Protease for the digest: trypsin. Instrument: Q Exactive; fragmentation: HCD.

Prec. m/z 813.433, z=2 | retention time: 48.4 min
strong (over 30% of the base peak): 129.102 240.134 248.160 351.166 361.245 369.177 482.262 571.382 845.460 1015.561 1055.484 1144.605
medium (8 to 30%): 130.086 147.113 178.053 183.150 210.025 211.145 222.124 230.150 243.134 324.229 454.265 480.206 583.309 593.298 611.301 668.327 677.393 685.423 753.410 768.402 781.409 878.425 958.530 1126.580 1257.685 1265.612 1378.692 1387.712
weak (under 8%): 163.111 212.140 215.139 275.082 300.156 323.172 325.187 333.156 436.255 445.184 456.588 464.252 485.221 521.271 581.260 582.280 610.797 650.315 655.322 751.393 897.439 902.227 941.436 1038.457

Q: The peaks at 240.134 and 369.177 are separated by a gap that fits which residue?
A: The gap amounts to 129.043; the matching residue is glutamate (E) at residue mass 129.043.

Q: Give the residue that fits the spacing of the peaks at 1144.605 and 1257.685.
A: The observed gap, 113.080, agrees with the residue mass of leucine or isoleucine (L/I), 113.084.

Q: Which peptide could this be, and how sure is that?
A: (pyro)-QKELEGIC(cam)NPIITK
Estimated confidence: 0.99

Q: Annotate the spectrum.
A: y(1)-H2O 129.102 | y(1)-NH3 130.086 | y(1) 147.113 | internal-PI-CO 183.150 | internal-PI 211.145 | a(2) 212.140 | internal-IT 215.139 | b(2)-H2O 222.124 | y(2)-H2O 230.150 | b(2) 240.134 | internal-EL 243.134 | y(2) 248.160 | internal-C(cam)N 275.082 | internal-LEG 300.156 | internal-PII 324.229 | internal-NPI 325.187 | b(3)-H2O 351.166 | y(3) 361.245 | b(3) 369.177 | internal-GIC(cam)N 445.184 | a(4) 454.265 | b(4)-H2O 464.252 | b(4) 482.262 | internal-IC(cam)NP 485.221 | y(5) 571.382 | a(5) 583.309 | b(5)-H2O 593.298 | b(5) 611.301 | b(6)-H2O 650.315 | b(6) 668.327 | y(6) 685.423 | a(7) 753.410 | b(7) 781.409 | y(7) 845.460 | b(8) 941.436 | y(8) 958.530 | y(9) 1015.561 | b(9)-NH3 1038.457 | b(9) 1055.484 | y(10)-H2O 1126.580 | y(10) 1144.605 | y(11) 1257.685 | b(11) 1265.612 | b(12) 1378.692

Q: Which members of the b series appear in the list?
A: b2, b3, b4, b5, b6, b7, b8, b9, b11 and b12.

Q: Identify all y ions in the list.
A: y1, y2, y3, y5, y6, y7, y8, y9, y10 and y11.

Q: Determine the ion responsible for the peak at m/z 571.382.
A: The ion y(5) gives the peak at m/z 571.382; it corresponds to the last 5 residues (PIITK), charge 1+.

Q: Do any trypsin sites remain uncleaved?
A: n = 1; after K2.